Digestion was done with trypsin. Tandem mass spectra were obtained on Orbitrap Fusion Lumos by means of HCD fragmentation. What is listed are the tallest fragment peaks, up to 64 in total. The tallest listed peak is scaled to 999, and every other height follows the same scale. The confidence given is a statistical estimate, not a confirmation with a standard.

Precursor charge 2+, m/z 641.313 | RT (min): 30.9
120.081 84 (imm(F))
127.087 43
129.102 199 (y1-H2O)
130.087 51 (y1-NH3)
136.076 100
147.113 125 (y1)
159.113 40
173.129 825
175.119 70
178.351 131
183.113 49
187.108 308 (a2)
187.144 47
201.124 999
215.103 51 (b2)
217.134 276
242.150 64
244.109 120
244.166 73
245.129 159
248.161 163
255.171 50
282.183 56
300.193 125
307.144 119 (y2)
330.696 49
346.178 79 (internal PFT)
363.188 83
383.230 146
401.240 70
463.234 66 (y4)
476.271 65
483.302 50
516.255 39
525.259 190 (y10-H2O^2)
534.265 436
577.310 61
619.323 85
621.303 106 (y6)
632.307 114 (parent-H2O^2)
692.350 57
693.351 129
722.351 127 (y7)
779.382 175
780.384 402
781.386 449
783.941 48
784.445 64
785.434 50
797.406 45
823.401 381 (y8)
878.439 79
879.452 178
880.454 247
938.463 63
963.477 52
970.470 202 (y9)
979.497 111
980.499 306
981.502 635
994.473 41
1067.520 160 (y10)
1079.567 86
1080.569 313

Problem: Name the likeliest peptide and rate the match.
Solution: {"DVPFTTSAGVC(cam)K": 0.99}
Probably co-isolated: SLVTVSSEIDTK, 2+, precursor 639.84. Ions: b2 (201.124), y2 (248.161), b3 (300.193), y3 (363.188), b4 (401.240), y4 (476.271), y6 (692.350), y7 (779.382), y9 (979.497)